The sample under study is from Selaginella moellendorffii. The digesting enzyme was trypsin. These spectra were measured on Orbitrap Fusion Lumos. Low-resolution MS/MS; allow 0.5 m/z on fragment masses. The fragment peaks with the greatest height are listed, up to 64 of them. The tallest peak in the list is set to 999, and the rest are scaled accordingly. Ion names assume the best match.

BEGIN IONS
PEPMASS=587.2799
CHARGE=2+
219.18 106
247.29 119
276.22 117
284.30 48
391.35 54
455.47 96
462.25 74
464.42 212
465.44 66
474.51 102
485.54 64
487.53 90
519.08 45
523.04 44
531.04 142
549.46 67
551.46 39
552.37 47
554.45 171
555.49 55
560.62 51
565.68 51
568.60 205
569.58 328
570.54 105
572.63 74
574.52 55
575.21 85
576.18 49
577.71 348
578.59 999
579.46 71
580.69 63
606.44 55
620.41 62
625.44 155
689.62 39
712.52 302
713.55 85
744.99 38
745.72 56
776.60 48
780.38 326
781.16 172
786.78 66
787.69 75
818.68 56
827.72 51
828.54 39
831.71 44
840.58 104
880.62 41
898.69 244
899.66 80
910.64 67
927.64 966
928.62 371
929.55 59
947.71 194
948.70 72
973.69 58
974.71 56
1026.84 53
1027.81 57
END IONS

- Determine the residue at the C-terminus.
  It is arginine (R).

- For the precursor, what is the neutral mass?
  Neutral mass = 2 × (m/z − 1.00728) = 1172.545 Da.

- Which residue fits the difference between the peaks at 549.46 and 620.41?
  Subtraction gives 70.95, which matches the residue mass of alanine (A) (71.04).

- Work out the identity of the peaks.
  {"y2": 276.22, "y3": 391.35, "y4": 554.45, "y5": 625.44, "y6": 712.52, "y7": 840.58, "y8": 927.64, "y8^2+": 464.42, "b2": 247.29, "b5": 549.46, "b6": 620.41, "b8": 898.69, "y8-NH3": 910.64, "y8-H2O^2+": 455.47, "b8-H2O": 880.62, "a2": 219.18, "precursor-H2O^2+": 578.59, "y4 isotope": 555.49, "y6 isotope": 713.55, "b8 isotope": 899.66, "y8 isotope": 928.62}

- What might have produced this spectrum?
  FVSQSAYDTR 0.99

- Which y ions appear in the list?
  y2, y3, y4, y5, y6, y7 and y8.